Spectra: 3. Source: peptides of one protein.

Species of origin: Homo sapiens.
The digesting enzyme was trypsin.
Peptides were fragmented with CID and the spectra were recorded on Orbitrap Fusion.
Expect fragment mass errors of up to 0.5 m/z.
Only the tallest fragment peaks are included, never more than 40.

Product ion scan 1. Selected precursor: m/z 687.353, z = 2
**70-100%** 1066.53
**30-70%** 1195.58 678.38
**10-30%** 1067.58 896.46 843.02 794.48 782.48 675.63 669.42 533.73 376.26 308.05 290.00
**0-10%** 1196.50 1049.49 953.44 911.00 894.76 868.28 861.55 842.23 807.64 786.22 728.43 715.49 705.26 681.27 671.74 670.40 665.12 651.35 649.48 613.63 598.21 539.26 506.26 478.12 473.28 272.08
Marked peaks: b7+ (1066.53); b8+ (1195.58); precursor-H2O++ (678.38); y2-H2O+ (290.00); y2+ (308.05); b7+ isotope (1067.58); b3+ (669.42); b5+ (896.46); b4+ (782.48); b6+ (953.44); b7-NH3+ (1049.49); y6+ (705.26); b8+ isotope (1196.50); b2+ (506.26); b3-H2O+ (651.35); y7+ (868.28); b3+ isotope (670.40); y4+ (478.12)
Top candidate: (tmt)-LYYLNGIEC(cam) (near certain, 99%)

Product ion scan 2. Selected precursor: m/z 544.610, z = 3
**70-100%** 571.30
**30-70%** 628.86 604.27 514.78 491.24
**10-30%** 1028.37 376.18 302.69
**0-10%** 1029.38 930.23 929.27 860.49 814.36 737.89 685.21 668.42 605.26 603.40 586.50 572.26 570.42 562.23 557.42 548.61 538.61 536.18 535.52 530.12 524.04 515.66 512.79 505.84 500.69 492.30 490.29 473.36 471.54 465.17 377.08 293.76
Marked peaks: b9++ (571.30); y2+ (491.24); b8++ (514.78); y3+ (604.27); b10++ (628.86); b8+ (1028.37); y1+ (376.18); y3++ (302.69); b7+ (929.27); precursor-H2O+++ (538.61); b8+ isotope (1029.38); y2+ isotope (492.30); y3+ isotope (605.26); b9-H2O++ (562.23); b5+ (685.21); b7+ isotope (930.23); y1+ isotope (377.08); b6+ (814.36)
Top candidate: MHMWVEDVLDK(tmt) (near certain, 99%)

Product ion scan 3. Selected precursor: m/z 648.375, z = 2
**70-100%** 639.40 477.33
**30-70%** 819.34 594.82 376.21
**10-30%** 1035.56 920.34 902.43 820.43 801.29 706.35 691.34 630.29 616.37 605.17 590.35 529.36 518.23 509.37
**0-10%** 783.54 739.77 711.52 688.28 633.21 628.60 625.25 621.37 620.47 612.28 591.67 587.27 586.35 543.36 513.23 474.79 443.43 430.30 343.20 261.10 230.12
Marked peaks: y2+ (477.33); precursor-H2O++ (639.40); y1+ (376.21); b7+ (819.34); y4+ (691.34); b7-H2O+ (801.29); y5+ (820.43); y3+ (590.35); y7-H2O++ (509.37); b8-H2O+ (902.43); y7+ (1035.56); b5+ (605.17); y7++ (518.23); b8+ (920.34); b6+ (706.35); y6++ (474.79); b6-H2O+ (688.28); y8++ (591.67); b2+ (261.10)
Top candidate: IFSQETLTK(tmt) (near certain, 99%)

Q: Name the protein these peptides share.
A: Prenylcysteine oxidase 1 (PCYOX1, Q9UHG3).

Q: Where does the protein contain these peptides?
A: MHMWVEDVLDK (152-162), IFSQETLTK (407-415), LYYLNGIEC (454-462).

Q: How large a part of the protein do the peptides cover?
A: 29 of the 505 residues, or 6%.